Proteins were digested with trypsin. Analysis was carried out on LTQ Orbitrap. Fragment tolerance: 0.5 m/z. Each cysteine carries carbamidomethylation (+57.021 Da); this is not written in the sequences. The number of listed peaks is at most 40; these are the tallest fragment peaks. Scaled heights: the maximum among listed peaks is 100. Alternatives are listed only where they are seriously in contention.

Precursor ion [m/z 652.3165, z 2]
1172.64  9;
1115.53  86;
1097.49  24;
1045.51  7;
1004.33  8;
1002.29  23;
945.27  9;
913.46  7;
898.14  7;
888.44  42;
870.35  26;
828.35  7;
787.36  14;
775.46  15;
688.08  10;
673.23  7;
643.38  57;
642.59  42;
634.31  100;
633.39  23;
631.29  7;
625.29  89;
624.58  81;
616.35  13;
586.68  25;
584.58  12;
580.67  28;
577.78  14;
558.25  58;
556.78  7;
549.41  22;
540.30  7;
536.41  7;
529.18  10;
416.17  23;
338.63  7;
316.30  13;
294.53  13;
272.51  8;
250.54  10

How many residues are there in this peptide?
18 residues in total.

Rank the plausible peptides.
GSGGGGGSGGGSIGGLGL, probability 99%

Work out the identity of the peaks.
- b5, 316.30
- y5, 416.17
- y6, 529.18
- y7, 616.35
- b10, 631.29
- precursor-H2O(2+), 643.38
- y8, 673.23
- b11, 688.08
- b12, 775.46
- y10, 787.36
- b13-H2O, 870.35
- b13, 888.44
- y12-H2O, 913.46
- b14, 945.27
- b15, 1002.29
- y14, 1045.51
- b16-H2O, 1097.49
- b16, 1115.53
- b17, 1172.64